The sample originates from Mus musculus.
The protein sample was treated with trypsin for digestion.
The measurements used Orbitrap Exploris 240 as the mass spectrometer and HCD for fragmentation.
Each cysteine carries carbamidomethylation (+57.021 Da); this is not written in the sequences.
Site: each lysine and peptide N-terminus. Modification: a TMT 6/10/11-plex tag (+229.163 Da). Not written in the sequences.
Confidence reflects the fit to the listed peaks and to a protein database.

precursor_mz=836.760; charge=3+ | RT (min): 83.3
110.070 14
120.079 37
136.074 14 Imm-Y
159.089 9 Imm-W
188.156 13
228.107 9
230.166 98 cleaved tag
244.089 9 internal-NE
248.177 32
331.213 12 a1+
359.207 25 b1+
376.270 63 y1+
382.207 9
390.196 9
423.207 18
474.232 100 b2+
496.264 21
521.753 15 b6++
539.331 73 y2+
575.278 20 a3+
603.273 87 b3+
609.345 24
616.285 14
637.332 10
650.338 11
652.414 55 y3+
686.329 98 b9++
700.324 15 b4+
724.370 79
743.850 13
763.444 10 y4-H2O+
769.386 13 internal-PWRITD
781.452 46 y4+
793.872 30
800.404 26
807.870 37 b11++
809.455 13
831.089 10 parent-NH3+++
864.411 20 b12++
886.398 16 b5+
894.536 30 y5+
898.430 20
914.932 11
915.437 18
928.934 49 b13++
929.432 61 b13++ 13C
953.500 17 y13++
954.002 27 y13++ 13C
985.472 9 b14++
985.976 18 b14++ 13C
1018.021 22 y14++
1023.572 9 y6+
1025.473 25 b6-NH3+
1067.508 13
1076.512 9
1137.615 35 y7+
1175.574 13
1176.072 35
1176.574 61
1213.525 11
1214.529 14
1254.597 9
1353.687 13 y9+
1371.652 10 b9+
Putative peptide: EDEPWRITDNELELYK (0.99)
Molecular formula: C107[13C]8H176N24[15N]2O36
Intensity explained: 66%
Cleavages seen: 14 of 15
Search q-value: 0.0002
Protein match: Solute carrier family 12 member 2 (Slc12a2, P55012)
Residues: 1121-1136
Order not fixed by the main ion series: T8-D9